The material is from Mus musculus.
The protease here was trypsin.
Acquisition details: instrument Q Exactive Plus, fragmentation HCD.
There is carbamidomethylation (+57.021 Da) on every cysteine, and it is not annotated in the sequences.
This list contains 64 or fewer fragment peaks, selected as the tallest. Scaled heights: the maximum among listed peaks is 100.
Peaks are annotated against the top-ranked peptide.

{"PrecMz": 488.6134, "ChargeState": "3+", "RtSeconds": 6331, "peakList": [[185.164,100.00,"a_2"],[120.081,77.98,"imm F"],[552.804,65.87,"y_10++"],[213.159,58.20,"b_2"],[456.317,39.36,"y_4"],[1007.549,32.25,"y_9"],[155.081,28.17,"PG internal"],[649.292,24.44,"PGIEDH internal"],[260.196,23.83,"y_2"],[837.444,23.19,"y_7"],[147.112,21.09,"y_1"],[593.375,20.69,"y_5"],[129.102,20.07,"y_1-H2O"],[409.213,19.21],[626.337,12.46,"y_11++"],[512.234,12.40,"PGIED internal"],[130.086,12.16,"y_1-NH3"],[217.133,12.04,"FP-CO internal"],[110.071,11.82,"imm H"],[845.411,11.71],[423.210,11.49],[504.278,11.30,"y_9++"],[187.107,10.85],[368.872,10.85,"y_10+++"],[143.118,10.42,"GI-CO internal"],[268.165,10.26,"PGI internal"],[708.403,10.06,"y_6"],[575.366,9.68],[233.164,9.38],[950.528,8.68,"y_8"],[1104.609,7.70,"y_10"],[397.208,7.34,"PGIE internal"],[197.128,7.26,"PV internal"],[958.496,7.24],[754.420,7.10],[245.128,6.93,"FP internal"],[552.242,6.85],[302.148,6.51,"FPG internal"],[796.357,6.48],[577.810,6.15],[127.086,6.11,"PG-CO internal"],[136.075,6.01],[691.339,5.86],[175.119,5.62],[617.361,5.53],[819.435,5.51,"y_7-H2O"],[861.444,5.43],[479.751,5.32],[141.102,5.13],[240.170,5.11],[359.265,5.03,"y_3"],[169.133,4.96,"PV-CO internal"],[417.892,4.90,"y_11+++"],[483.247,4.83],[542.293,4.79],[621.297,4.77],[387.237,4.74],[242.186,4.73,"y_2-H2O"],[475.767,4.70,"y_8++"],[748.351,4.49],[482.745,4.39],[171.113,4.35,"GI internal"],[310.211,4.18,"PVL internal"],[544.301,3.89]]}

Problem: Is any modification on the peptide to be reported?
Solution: No, none to report.

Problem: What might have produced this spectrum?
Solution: VLFPGIEDHPVLK - 99%